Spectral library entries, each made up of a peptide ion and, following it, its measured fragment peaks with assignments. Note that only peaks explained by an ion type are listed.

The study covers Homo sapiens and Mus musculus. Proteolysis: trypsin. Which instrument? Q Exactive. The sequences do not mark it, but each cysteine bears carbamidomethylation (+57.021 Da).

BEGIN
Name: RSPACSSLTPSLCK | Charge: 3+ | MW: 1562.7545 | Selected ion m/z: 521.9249
129.102 26.1 y1-H2O
130.086 7.0 y1-NH3
133.043 30.3 immonium C(cam)
147.113 11.4 y1
185.092 6.4 int(SP)
206.618 11.6 b4^2
286.633 14.8 b5^2
302.659 34.5 y5^2
307.143 34.5 y2
364.660 11.2 b7-H2O^2
384.236 7.8 a4
412.230 39.8 b4
420.227 13.5 y3
458.207 7.9 int(PSLC)
480.731 18.2 b9^2
507.259 19.6 y4
572.260 18.8 b5
604.311 100.0 y5
641.280 10.4 b6-H2O
659.290 13.1 b6
705.359 39.2 y6
718.327 10.8 a7
728.313 33.9 b7-H2O
746.324 41.3 b7
818.445 10.7 y7
831.408 20.0 a8
859.408 20.3 b8
905.476 6.5 y8
992.497 6.6 y9
END
Probability correct: 99%

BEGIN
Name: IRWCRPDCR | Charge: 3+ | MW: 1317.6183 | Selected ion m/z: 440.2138
112.087 15.9 immonium R-NH3
158.092 5.0 y1-NH3
175.119 14.7 y1
253.166 23.1 b2-NH3
270.192 7.6 b2
274.119 9.2 y4^2
335.149 100.0 y2
378.193 5.0 b5-NH3^2
386.706 19.3 b5^2
402.520 5.6 y8^3
434.537 24.3 precursor-NH3^3
450.177 5.5 y3
456.273 4.1 b3
492.745 86.9 b7^2
525.224 32.4 y7^2
547.229 29.3 y4
594.761 28.3 y8-NH3^2
755.377 4.7 b5-NH3
END
Probability correct: 99%